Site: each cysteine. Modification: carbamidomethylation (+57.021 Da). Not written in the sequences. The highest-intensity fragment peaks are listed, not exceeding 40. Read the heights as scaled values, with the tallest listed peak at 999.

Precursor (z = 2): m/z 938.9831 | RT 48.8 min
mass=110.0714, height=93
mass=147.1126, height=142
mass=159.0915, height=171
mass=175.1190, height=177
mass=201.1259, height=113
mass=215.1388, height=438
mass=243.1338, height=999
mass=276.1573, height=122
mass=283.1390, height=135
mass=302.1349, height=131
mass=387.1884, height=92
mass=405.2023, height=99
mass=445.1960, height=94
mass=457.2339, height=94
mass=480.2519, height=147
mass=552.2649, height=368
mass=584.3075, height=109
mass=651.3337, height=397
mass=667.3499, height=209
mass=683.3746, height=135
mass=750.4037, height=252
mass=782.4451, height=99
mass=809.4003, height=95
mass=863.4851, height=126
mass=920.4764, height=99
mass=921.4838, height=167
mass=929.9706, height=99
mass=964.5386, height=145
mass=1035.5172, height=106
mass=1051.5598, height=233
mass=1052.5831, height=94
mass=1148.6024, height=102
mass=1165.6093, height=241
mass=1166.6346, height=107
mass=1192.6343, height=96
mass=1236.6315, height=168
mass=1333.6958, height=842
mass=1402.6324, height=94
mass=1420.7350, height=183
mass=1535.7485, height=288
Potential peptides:
1. LEVDSPANSTLVVFEEK	99%
Modified residues: none
Precursor mass error: +2.7 ppm
Matched intensity: 77%
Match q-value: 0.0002
Source protein: Zinc finger protein 185 with LIM domain (ZNF185, A0A3Q1MPD6)
Residues whose order the peaks leave open: L1-E2
Explained peaks: 243.1338 -> b2; 1333.6958 -> y12; 215.1388 -> a2; 651.3337 -> y5; 552.2649 -> y4; 1535.7485 -> y14; 750.4037 -> y6; 1165.6093 -> y10; 1051.5598 -> y9; 667.3499 -> y12 2+; 1420.7350 -> y13; 1236.6315 -> y11; 964.5386 -> y8; 147.1126 -> y1; 283.1390 -> PAN internal; 302.1349 -> VDS internal; 863.4851 -> y7; 276.1573 -> y2; 584.3075 -> PANSTL internal; 1148.6024 -> y10-NH3; 405.2023 -> y3; 929.9706 -> precursor-H2O 2+; 809.4003 -> y15-NH3 2+; 457.2339 -> b4; 387.1884 -> y3-H2O

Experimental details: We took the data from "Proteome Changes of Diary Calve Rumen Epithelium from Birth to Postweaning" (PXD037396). This one is from Bos taurus. Sample conditions: strain: Holstein; material: rumen epithelium. Proteins were cut into peptides with trypsin. MS/MS on Q Exactive HF, fragmentation by HCD.